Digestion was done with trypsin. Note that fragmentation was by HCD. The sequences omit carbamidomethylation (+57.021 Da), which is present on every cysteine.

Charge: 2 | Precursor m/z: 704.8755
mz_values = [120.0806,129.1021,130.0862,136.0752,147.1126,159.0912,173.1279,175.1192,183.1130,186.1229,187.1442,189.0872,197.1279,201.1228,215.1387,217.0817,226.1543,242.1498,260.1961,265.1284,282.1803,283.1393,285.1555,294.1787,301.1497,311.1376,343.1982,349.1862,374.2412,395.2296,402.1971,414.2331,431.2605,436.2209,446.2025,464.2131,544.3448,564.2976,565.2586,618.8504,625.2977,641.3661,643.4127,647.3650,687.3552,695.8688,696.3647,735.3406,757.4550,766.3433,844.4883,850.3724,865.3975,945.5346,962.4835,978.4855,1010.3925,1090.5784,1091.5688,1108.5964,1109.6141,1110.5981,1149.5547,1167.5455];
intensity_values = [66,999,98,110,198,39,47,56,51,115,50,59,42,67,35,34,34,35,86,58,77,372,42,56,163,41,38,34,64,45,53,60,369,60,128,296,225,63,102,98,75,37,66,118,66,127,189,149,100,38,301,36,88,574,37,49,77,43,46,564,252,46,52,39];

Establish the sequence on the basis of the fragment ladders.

A precursor at m/z 704.8755 with charge 2+ means a neutral mass of 1407.736 Da.

y ions: C-terminus first, starting mass water plus a proton (19.018):
y1 147.1126: +128.0948 = K
y2 260.1961: +113.0835 = L/I
y3 374.2412: +114.0451 = N
y4 431.2605: +57.0193 = G
y5 544.3448: +113.0843 = L/I
y6 643.4127: +99.0679 = V
y7 757.4550: +114.0423 = N
y8 844.4883: +87.0333 = S
y9 945.5346: +101.0463 = T
y10 1108.5964: +163.0618 = Y
Gap from the last y ion to MH+: 300.15 = a gap, left open

b-ion series, N-terminus onward, starting at 1.007 (a proton):
b(n) 301.1497: +300.1424 = a gap, left open
b(n) 464.2131: +163.0634 = Y
b(n) 565.2586: +101.0455 = T
b(n) 865.3975: +300.1389 = possibly H + Y, or N + W
b(n) 978.4855: +113.0880 = L/I
b(n) 1149.5547: +171.0692 = possibly G + N
Gap between the last b ion and the whole peptide (MH+, less water): 241.18 = possibly K + L/I

What the steps support is <300.1424>YTSNVLGNLK; they leave the rest open. L = Leu or Ile.

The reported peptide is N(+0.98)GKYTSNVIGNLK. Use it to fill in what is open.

The gap of 300.1424 is N(+0.98)GK, calculated 300.143.
Calculated mass 1407.736 Da; observed 1407.736 Da.

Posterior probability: 0.99
Fragment annotation:
129.1021  y_1-18
130.0862  y_1-17
136.0752  immonium Y
147.1126  y_1
186.1229  internal GK
189.0872  internal TS
260.1961  y_2
283.1393  b_3-18
285.1555  internal IGN
301.1497  b_3
349.1862  internal GKY
374.2412  y_3
402.1971  internal TSNV
414.2331  y_4-17
431.2605  y_4
436.2209  a_4
446.2025  b_4-18
464.2131  b_4
544.3448  y_5
565.2586  b_5
618.8504  y_11(2+)
643.4127  y_6
647.3650  y_12(2+)
695.8688  prec-18(2+)
696.3647  prec-17(2+)
757.4550  y_7
844.4883  y_8
865.3975  b_8
945.5346  y_9
978.4855  b_9
1090.5784  y_10-18
1091.5688  y_10-17
1108.5964  y_10
1149.5547  b_11